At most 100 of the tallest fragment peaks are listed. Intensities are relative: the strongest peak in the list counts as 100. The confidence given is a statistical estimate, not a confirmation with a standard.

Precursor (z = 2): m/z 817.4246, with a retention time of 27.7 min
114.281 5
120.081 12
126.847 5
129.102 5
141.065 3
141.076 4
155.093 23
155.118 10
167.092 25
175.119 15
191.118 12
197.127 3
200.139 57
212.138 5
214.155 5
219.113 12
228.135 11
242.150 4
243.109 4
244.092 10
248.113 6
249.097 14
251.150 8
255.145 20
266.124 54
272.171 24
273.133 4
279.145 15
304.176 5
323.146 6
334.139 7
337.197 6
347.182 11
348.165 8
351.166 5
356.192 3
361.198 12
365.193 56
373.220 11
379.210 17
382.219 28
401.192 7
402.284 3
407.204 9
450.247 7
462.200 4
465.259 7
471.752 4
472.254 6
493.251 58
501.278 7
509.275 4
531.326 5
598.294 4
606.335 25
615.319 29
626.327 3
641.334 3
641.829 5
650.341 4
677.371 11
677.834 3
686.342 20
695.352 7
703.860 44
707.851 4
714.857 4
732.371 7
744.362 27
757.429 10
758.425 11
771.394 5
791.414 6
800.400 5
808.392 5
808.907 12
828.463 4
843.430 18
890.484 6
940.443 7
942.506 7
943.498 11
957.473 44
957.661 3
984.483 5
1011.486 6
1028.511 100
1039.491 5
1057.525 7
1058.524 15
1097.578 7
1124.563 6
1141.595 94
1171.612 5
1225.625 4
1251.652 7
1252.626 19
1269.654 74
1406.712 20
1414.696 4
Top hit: (cam)-GIHQLANVENQTPR (prob. 0.75); else none of these (prob. 0.25)
Observed mass: 1632.835 Da
Explained peaks:
  175.119 y1
  200.139 a2
  214.155 internal QL-CO
  228.135 b2
  242.150 internal QL
  243.109 internal NQ
  244.092 internal EN
  251.150 internal IH
  255.145 y2-NH3
  266.124 internal HQ
  272.171 y2
  337.197 a3
  347.182 b3-H2O
  356.192 y3-NH3
  365.193 b3
  373.220 y3
  379.210 internal IHQ
  450.247 internal HQLA
  465.259 a4
  493.251 b4
  501.278 y4
  598.294 y5-NH3
  606.335 b5
  615.319 y5
  626.327 y11-H2O++
  677.371 b6
  695.352 y12-NH3++
  703.860 y12++
  744.362 y6
  791.414 b7
  808.907 prec-NH3++
  843.430 y7
  890.484 b8
  940.443 y8-NH3
  957.473 y8
  1011.486 y9-NH3
  1028.511 y9
  1124.563 y10-NH3
  1141.595 y10
  1251.652 y11-H2O
  1252.626 y11-NH3
  1269.654 y11
  1406.712 y12

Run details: Material from Escherichia coli was analysed. Digestion protease: trypsin. Setup: Q Exactive, HCD.